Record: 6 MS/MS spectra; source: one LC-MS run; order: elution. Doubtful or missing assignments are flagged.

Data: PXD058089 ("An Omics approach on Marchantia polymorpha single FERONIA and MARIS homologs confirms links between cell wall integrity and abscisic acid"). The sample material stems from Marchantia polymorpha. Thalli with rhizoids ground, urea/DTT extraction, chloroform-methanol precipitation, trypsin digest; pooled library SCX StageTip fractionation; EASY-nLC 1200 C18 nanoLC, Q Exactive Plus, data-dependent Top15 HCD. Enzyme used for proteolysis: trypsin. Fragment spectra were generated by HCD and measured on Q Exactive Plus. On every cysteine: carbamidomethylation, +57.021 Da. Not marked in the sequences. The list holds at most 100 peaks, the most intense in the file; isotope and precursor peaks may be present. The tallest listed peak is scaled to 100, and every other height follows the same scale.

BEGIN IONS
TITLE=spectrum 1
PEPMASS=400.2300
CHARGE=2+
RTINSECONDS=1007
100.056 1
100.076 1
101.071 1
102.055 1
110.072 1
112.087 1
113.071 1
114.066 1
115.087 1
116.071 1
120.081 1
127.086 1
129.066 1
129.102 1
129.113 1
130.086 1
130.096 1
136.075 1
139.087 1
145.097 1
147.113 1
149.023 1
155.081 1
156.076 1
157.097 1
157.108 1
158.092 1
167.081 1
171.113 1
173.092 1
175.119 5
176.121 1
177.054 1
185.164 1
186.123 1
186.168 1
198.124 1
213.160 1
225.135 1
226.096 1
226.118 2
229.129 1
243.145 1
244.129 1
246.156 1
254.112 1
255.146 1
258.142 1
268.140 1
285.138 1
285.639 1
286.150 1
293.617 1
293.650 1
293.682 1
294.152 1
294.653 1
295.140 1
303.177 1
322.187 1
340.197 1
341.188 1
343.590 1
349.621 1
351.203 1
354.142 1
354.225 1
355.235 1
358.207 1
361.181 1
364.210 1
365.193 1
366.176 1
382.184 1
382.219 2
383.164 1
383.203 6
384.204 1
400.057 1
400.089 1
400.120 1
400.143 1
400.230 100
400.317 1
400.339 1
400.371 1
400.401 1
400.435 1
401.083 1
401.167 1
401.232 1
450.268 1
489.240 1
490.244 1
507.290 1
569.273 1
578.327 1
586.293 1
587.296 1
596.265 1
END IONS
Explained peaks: nothing assigned
First choice: unknown

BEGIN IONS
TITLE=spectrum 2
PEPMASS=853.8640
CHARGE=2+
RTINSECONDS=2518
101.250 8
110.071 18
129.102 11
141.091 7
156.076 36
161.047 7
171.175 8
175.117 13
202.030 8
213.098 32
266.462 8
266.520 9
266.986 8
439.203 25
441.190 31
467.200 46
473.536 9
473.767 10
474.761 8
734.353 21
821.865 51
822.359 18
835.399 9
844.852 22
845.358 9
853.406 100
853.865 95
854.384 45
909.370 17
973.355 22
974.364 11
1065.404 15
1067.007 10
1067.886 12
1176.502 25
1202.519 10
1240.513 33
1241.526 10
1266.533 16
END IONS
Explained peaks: nothing assigned
First choice: none found

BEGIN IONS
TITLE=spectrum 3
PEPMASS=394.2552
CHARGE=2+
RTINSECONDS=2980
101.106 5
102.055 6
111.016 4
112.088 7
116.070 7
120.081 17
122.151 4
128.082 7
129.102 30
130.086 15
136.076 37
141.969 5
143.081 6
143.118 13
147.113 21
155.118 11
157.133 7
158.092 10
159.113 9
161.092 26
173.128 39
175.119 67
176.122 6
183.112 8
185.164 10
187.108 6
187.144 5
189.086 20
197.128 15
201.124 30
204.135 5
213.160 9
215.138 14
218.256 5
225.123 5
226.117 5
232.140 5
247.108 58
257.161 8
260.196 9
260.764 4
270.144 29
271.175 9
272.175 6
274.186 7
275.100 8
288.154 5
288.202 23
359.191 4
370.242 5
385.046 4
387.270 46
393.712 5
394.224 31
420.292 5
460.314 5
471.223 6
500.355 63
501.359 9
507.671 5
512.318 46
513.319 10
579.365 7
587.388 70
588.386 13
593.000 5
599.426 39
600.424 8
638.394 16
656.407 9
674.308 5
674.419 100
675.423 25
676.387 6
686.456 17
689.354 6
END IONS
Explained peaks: [(112.09, "imm(R-NH3)"), (158.09, "y_1-NH3"), (173.13, "a_2"), (175.12, "y_1"), (176.12, "y_1 M+1"), (183.11, "b_2-H2O"), (185.16, "LV-CO internal"), (201.12, "b_2"), (213.16, "LV internal"), (257.16, "y_2-NH3"), (270.14, "b_3-H2O"), (274.19, "y_2"), (288.15, "b_3"), (370.24, "y_3-NH3"), (387.27, "y_3"), (500.36, "y_4"), (501.36, "y_4 M+1"), (587.39, "y_5"), (588.39, "y_5 M+1"), (656.41, "y_6-H2O"), (674.42, "y_6"), (675.42, "y_6 M+1")]
First choice: ISSLLVR
P(correct): 90%
Chemical formula: C35H66N10O10
Precursor mass error: -0.6 ppm

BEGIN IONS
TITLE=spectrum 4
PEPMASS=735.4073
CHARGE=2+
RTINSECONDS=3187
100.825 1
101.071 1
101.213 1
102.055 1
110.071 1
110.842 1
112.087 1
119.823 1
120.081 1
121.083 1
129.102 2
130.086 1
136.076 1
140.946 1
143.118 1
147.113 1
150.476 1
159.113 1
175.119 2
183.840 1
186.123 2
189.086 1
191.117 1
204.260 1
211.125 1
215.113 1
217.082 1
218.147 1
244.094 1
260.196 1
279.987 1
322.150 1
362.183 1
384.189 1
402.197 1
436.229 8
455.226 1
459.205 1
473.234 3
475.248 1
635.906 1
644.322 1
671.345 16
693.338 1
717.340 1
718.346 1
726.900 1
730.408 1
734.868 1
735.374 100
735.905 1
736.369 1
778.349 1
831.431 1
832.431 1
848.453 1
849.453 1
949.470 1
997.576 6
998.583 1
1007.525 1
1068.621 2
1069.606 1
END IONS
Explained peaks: [(112.09, "imm(R-NH3)"), (175.12, "y_1"), (189.09, "a_2"), (217.08, "b_2"), (362.18, "b_8-NH3++"), (384.19, "b_4-H2O"), (402.20, "b_4"), (455.23, "b_5-H2O"), (473.23, "b_5"), (997.58, "y_10"), (998.58, "y_10 M+1"), (1068.62, "y_11")]
First choice: DTGKAPAVVANLSAR
P(correct): 80%

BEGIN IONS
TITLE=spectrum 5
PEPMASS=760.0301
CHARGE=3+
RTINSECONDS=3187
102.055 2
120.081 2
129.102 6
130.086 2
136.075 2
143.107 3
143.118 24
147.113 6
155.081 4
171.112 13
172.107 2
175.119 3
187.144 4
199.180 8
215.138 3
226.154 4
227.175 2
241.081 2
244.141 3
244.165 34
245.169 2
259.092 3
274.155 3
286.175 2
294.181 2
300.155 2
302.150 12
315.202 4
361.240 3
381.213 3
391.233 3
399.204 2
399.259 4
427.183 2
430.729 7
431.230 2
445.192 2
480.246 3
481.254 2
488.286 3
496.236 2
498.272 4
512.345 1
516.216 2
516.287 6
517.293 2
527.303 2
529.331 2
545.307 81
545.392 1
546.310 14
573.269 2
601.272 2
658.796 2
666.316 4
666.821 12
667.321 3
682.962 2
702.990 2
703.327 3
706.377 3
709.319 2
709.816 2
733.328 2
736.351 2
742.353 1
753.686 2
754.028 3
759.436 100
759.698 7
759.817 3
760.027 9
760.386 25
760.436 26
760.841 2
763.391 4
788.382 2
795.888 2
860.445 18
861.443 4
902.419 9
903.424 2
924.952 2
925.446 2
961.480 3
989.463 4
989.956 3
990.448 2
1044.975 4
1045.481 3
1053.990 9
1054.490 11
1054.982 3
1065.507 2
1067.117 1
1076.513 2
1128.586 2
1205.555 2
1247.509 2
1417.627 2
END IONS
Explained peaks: nothing assigned
First choice: unassigned

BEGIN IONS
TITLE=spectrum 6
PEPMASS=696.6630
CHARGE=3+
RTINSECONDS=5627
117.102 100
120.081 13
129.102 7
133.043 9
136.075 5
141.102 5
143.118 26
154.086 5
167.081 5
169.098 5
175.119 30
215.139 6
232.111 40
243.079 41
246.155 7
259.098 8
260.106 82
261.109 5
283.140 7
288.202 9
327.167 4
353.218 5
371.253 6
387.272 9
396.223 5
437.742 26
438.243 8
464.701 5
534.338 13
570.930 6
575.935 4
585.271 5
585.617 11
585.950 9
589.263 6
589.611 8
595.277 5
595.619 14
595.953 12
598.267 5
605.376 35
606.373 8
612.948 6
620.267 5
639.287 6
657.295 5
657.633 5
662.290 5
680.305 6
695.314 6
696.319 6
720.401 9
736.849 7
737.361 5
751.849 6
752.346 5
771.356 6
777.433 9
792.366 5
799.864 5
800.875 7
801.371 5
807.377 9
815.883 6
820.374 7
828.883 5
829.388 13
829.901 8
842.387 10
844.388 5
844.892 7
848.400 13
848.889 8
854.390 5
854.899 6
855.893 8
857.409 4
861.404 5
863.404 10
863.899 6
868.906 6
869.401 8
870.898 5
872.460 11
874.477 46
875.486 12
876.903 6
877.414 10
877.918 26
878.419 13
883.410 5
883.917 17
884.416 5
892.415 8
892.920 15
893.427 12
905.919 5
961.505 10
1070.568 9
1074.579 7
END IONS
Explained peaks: nothing assigned
First choice: no reliable match